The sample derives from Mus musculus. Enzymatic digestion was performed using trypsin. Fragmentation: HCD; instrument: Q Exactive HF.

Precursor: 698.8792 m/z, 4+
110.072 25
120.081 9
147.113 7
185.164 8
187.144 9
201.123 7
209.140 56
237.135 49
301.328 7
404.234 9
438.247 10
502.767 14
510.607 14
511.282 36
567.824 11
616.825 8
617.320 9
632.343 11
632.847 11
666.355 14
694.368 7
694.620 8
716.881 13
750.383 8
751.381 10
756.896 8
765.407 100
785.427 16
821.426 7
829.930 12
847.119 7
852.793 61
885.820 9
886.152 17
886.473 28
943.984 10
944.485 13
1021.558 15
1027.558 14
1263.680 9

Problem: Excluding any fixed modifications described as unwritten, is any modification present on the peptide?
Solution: No reportable modification.

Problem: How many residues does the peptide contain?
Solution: It contains 24 residues.

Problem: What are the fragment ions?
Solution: 438.247 y7++; 502.767 y8++ +E; 616.825 y10++ +ID; 666.355 y11++ +V; 716.881 y12++ +T; 765.407 y13++ +P; 510.607 y13+++; 829.930 y14++ +E; 886.473 y15++ +L; 943.984 y16++ +D; 852.793 y22+++; 885.820 y23+++ +V; 237.135 b2+ +HV; 404.234 b7++; 1021.558 b9+ +VD; 511.282 b9++; 567.824 b10++ +L; 1263.680 b11+ +E; 632.343 b11++; 756.896 y13-NH3++; 209.140 a2+; 694.368 precursor-H2O++++; 694.620 precursor-NH3++++; 201.123 TV internal; 110.072 imm H; 120.081 imm F; 632.847 b11++ isotope; 886.152 y23+++ isotope; 944.485 y16++ isotope

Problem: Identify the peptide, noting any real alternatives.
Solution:
1) HVPRAVFVDLEPTVIDEIRNGPYR (almost certain, 99%)